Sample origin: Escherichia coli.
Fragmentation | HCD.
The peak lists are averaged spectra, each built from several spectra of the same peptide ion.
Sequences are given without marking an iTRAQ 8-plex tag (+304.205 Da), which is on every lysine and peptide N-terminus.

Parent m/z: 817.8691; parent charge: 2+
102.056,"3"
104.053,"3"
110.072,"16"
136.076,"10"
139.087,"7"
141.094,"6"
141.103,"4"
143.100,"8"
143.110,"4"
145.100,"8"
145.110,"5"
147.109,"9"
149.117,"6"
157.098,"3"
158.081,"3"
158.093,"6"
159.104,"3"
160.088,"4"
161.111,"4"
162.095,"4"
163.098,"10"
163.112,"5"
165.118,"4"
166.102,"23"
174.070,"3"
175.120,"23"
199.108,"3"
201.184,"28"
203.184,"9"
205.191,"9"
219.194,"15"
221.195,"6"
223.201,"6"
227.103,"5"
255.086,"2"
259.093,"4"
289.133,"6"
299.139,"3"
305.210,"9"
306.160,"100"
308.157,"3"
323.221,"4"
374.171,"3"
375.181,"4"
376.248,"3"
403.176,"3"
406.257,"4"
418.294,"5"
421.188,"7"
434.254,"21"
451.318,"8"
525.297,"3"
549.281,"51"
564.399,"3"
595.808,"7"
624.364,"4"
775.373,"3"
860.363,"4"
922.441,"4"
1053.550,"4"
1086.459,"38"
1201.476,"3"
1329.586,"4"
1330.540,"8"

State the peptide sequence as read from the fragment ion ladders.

Precursor record: m/z 817.8691 | charge 2+ | neutral mass 1633.724 Da.

y-ion series, C-terminus onward, starting at 19.018 (water plus a proton):
y1 175.120: +156.102 = R
y2 306.160: +131.040 = M
y3 421.188: +115.028 = tentatively D
y? 860.363: +439.175 = a gap that this step does not resolve
y? 1086.459: +226.096 = maybe E + P; order not shown
y? 1201.476: +115.017 = D
Subtracting the last y ion from MH+: 433.25 = E with the terminal +304.21

b-ion series, N-terminus onward, starting at 1.007 (a proton):
b1 434.254: +433.247 = E with the terminal +304.21
b2 549.281: +115.027 = D
b4 775.373: +226.092 = maybe E + P; order not shown
b5 922.441: +147.068 = F
b? 1329.586: +407.145 = a gap that this step does not resolve
Delta mass, final b ion to full peptide (MH+ minus water): 287.13 = maybe M + R, or T + W; order not shown

From b 922.441, y 421.188 and the neutral mass: 292.11 = maybe E + Y; order not shown

These singly charged ions give only part of the sequence: ED{226.092}F{292.11}{115.028}MR.

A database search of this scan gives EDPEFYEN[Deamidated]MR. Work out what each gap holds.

PE weighs 226.095, for the gap of 226.092.
YE weighs 292.106, for the gap of 292.11.
N[Deamidated] weighs 115.027, for the gap of 115.028.
The whole peptide comes to 1633.724 Da, against 1633.724 measured.

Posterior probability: 99%
Identified fragments:
  175.120 y1
  306.160 y2
  421.188 y3
  860.363 y6
  1086.459 y8
  1201.476 y9
  434.254 b1
  549.281 b2
  775.373 b4
  922.441 b5
  1329.586 b8
  158.093 y1-NH3
  289.133 y2-NH3
  403.176 y3-H2O
  406.257 a1
  199.108 int. PE-CO
  227.103 int. PE
  374.171 int. PEF
  102.056 Imm-E
  104.053 Imm-M
  136.076 Imm-Y
  305.210 tag ion